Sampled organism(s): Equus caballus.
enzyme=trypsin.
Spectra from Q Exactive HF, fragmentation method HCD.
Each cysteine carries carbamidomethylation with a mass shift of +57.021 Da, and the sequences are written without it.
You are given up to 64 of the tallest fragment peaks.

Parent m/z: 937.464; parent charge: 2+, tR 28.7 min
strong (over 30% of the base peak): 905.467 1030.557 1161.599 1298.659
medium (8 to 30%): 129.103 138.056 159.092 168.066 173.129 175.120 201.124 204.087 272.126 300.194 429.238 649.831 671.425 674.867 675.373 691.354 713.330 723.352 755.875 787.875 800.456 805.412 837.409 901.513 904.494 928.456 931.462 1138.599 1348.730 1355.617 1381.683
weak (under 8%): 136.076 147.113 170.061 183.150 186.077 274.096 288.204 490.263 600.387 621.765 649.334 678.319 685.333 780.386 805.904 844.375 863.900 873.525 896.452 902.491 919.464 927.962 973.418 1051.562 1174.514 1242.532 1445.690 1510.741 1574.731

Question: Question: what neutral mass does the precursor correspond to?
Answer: The m/z less the proton mass (1.00728), all multiplied by 2, is 1872.913 Da.

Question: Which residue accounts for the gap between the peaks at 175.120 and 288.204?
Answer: The step is 113.084; leucine or isoleucine (L/I) has residue mass 113.084 and matches it.

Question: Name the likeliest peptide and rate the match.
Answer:
- SIVEM[+15.9949]HMETEAQAIIR	secure

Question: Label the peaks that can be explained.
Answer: 173.129 [a2], 175.120 [y1], 201.124 [b2], 288.204 [y2], 300.194 [b3], 429.238 [b4], 600.387 [y5], 649.334 [b6-CH4SO], 649.831 [y11(2+)], 671.425 [y6], 685.333 [a6], 691.354 [y12-CH4SO(2+)], 713.330 [b6], 723.352 [y12(2+)], 755.875 [y13-CH4SO(2+)], 787.875 [y13(2+)], 805.412 [y14-CH4SO(2+)], 837.409 [y14(2+)], 844.375 [b7], 901.513 [y8], 905.467 [p-CH4SO(2+)], 928.456 [p-H2O(2+)], 973.418 [b8], 1030.557 [y9], 1161.599 [y10], 1298.659 [y11], 1445.690 [y12], 1510.741 [y13-CH4SO], 1574.731 [y13]

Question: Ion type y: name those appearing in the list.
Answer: y1, y2, y5, y6, y8, y9, y10, y11, y12, y13 and y14.

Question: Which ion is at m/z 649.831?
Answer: The peak at m/z 649.831 is y11(2+): the last 11 residues (HMETEAQAIIR), charge 2+.

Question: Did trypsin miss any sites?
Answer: Missed cleavages: none.

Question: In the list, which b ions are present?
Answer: b2, b3, b4, b6, b7 and b8.